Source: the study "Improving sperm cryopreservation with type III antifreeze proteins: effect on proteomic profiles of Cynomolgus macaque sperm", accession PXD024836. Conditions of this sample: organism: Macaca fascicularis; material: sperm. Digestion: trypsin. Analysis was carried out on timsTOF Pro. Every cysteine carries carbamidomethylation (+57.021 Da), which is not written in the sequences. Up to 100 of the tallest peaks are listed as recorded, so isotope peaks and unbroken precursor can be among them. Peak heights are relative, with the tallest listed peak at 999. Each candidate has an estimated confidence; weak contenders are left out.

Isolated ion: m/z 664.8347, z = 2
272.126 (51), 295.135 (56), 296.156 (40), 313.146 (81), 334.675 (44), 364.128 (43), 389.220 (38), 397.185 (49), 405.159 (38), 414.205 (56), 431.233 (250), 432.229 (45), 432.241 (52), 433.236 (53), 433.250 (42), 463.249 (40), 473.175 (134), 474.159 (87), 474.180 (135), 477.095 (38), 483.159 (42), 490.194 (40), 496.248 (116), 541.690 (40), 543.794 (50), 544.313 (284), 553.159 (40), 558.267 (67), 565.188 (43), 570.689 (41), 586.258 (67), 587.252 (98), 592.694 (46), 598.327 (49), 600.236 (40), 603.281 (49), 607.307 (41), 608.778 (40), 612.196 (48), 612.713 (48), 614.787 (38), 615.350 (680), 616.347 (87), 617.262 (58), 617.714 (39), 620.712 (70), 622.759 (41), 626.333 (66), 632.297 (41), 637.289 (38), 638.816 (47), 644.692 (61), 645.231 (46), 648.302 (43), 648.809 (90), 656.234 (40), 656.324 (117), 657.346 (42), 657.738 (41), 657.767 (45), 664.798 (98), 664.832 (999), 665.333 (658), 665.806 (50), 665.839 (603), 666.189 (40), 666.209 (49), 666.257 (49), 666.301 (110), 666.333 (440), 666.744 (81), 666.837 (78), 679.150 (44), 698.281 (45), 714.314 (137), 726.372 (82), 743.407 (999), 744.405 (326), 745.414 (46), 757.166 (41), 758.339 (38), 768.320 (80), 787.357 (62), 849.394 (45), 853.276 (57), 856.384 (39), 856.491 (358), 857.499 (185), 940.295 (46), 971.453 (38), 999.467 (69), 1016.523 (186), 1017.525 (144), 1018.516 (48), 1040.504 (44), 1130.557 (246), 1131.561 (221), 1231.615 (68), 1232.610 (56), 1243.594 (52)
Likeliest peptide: PTNCIQAIAANR (very strong, 99%)
PTMs: only the fixed ones
Elemental formula: C54H93N19O18S
Theoretical neutral mass: 1327.6667 Da
Intensity explained: 64%
Cleavages seen: 9 of 11
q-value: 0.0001
Measured neutral mass: 1327.655 Da
Order taken from the database: N11-R12
Fragment matches:
y4	431.233
y5	544.313
y6	615.350
y7	743.407
y8	856.491
y9	1016.523
y10	1130.557
y11	1231.615
b3	313.146
b4	473.175
b5	586.258
b6	714.314
b10	1040.504
y4-17	414.205
y6-17	598.327
y7-17	726.372
y11-18(2+)	607.307
b3-18	295.135
b7-17	768.320
a5	558.267
p-17(2+)	656.324
p(2+)	664.832
p(2+) isotope	665.333
p(2+) 2nd isotope	665.839
y7 isotope	744.405
y7 2nd isotope	745.414
y8 isotope	857.499
y9 isotope	1017.525
y10 isotope	1131.561
y11 isotope	1232.610